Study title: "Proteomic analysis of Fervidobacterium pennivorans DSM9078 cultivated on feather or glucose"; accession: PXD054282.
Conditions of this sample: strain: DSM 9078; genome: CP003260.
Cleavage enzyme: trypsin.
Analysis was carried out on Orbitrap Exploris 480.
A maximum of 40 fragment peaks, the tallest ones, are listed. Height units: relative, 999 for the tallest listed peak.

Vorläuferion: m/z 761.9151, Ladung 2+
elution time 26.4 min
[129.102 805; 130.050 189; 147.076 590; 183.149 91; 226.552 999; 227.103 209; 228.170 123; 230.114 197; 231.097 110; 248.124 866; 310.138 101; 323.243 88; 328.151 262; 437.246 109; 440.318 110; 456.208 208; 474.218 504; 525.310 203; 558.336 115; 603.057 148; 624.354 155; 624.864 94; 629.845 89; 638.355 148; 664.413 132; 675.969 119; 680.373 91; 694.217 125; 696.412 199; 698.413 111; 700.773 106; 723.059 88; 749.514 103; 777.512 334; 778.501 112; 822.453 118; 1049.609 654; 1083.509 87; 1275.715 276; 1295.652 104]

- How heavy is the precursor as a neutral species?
  1521.816 Da = 2 × (m/z − 1.00728).

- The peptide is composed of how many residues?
  The peptide is 14 residues long.

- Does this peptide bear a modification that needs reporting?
  Modifications to report: none.

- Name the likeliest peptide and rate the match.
  KVIVSHIGTNPETQ
Assignment confidence: 99%

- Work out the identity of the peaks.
  y1-NH3 = 130.05; y1 = 147.08; int. PE = 227.10; b2 = 228.17; y2-H2O = 230.11; y2-NH3 = 231.10; y2 = 248.12; int. PET-H2O = 310.14; b3-H2O = 323.24; int. PET = 328.15; b4 = 440.32; y4-H2O = 456.21; y4 = 474.22; b10^2 = 525.31; b12-NH3^2 = 629.85; b12^2 = 638.36; b6 = 664.41; b13-NH3^2 = 680.37; b7 = 777.51; b10 = 1049.61; y10 = 1083.51; b12 = 1275.72; y12 = 1295.65

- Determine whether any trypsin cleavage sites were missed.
  Yes; the enzyme missed 1, after K1.